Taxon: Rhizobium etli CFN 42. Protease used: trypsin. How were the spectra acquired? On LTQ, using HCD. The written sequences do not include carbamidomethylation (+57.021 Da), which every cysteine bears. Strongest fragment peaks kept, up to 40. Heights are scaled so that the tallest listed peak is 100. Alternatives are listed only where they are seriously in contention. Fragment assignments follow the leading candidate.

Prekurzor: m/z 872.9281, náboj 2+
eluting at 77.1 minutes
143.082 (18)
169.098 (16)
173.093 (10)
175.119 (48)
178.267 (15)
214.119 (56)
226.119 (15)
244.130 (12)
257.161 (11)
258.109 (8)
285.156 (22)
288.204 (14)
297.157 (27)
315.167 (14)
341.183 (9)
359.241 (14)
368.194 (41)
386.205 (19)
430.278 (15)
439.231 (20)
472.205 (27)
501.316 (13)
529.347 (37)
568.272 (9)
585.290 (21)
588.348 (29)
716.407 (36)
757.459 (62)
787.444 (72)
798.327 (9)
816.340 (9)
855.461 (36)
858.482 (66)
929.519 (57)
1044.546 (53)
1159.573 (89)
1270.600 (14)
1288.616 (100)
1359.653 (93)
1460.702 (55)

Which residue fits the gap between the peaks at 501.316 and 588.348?
The residue mass of serine (S) is 87.032, which matches the gap of 87.032.

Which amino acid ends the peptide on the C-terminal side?
Arginine, R.

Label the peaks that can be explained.
y1+ (175.12) | y2+ (288.20) | y3+ (359.24) | y4+ (430.28) | y5+ (501.32) | y6+ (588.35) | y7+ (716.41) | y8+ (787.44) | y9+ (858.48) | y10+ (929.52) | y11+ (1044.55) | y12+ (1159.57) | y13+ (1288.62) | y14+ (1359.65) | y15+ (1460.70) | b2+ (143.08) | b3+ (214.12) | b4+ (285.16) | b5+ (386.21) | b9+ (816.34) | y13-H2O+ (1270.60) | b5-H2O+ (368.19) | b6-H2O+ (439.23) | b7-H2O+ (568.27) | b9-H2O+ (798.33) | a4+ (257.16) | int AT (173.09) | int AAT-H2O (226.12) | int AAT (244.13) | int DAA (258.11) | int AAAT (315.17)

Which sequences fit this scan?
AAAATAEDDAAAQSAAAIR [99%]

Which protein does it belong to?
Hypothetical conserved protein (RHE_CH02327, Q2K7S9), residues 250 to 268.

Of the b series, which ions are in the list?
b2, b3, b4, b5 and b9.

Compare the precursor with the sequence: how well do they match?
The expected m/z is 872.9267, making the error +1.7 ppm.